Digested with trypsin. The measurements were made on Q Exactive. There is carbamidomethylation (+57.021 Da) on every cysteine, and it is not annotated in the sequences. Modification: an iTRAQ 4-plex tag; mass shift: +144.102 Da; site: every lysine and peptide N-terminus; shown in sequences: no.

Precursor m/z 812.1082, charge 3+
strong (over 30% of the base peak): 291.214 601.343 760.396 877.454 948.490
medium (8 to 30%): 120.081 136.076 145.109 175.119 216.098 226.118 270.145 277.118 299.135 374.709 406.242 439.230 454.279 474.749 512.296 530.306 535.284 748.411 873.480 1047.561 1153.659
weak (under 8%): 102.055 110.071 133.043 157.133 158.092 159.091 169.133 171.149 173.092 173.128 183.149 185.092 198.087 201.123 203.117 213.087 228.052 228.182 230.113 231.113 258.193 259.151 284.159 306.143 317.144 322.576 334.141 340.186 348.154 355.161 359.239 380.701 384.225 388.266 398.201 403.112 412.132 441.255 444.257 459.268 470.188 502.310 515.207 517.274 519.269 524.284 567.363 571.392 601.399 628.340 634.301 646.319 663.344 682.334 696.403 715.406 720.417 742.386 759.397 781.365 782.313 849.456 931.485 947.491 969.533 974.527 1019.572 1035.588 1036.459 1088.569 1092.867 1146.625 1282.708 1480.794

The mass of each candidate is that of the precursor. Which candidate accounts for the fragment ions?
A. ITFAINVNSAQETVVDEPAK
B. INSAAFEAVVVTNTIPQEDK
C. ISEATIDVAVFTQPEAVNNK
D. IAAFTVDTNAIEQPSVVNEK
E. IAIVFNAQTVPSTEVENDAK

B - INSAAFEAVVVTNTIPQEDK. Count the b and y ions that match: 3 for A, 18 for B, 2 for C, 2 for D and 4 for E.

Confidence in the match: 99%
Labelled peaks: 102.06 is imm. E, 120.08 is imm. F, 145.11 is intact tag, 173.13 is VT-CO internal, 198.09 is TN-H2O internal, 201.12 is VT internal, 216.10 is TN internal, 226.12 is PQ internal, 230.11 is SAA internal, 258.19 is b1, 277.12 is FE internal, 291.21 is y1, 299.14 is TNT-H2O internal, 317.14 is TNT internal, 348.15 is AFE internal, 355.16 is PQE internal, 380.70 is y5++, 406.24 is y2, 441.26 is b3-H2O, 459.27 is b3, 470.19 is PQED internal, 502.31 is a4, 512.30 is b4-H2O, 517.27 is y3-H2O, 530.31 is b4, 535.28 is y3, 601.34 is b5, 646.32 is y4-NH3, 663.34 is y4, 720.42 is a6, 742.39 is y5-H2O, 748.41 is b6, 760.40 is y5, 849.46 is a7, 873.48 is y6, 877.45 is b7, 948.49 is b8, 974.53 is y7, 1047.56 is b9, 1088.57 is y8, 1146.63 is b10